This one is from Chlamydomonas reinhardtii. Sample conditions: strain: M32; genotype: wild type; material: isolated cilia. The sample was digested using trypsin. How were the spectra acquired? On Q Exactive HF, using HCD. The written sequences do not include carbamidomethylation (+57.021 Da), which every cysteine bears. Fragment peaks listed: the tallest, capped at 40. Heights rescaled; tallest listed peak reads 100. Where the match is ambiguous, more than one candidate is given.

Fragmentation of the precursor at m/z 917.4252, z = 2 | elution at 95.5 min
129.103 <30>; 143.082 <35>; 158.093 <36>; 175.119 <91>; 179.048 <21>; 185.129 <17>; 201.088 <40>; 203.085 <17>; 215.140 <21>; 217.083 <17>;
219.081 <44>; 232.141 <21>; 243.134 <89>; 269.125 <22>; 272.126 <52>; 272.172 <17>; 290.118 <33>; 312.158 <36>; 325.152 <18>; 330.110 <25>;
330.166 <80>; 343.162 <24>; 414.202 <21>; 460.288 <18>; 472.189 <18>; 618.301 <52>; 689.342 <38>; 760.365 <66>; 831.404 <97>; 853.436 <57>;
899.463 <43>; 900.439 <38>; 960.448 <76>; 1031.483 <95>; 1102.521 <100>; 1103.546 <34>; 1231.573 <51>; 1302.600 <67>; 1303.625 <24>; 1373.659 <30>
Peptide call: LESMAAEAAEAAAGGGGGTGR
Est. probability: 99%
Alternatives: none
Calculated mass: 1832.8323 Da
Mass error: +1.9 ppm
Explained intensity: 75%
Cleavages seen: 13 of 20
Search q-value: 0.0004
Protein match: Uncharacterized protein (CHLRE_14g624900v5, A8IUF4)
Residues: 126-146
Residues whose order the peaks leave open: L1-E2, M4-A5, G14-T19
Fragment annotation:
129.103 <30> unassigned; 143.082 <35> AA internal; 158.093 <36> y1-NH3; 175.119 <91> y1; 179.048 <21> unassigned; 185.129 <17> unassigned; 201.088 <40> AE internal; 203.085 <17> MA internal; 215.140 <21> a2; 217.083 <17> ES internal;
219.081 <44> SM internal; 232.141 <21> y2; 243.134 <89> b2; 269.125 <22> unassigned; 272.126 <52> AAE internal; 272.172 <17> unassigned; 290.118 <33> SMA internal; 312.158 <36> b3-H2O; 325.152 <18> unassigned; 330.110 <25> unassigned;
330.166 <80> b3; 343.162 <24> AAEA internal; 414.202 <21> unassigned; 460.288 <18> unassigned; 472.189 <18> unassigned; 618.301 <52> y8; 689.342 <38> y9; 760.365 <66> y10; 831.404 <97> y11; 853.436 <57> unassigned;
899.463 <43> unassigned; 900.439 <38> unassigned; 960.448 <76> y12; 1031.483 <95> y13; 1102.521 <100> y14; 1103.546 <34> unassigned; 1231.573 <51> y15; 1302.600 <67> y16; 1303.625 <24> unassigned; 1373.659 <30> unassigned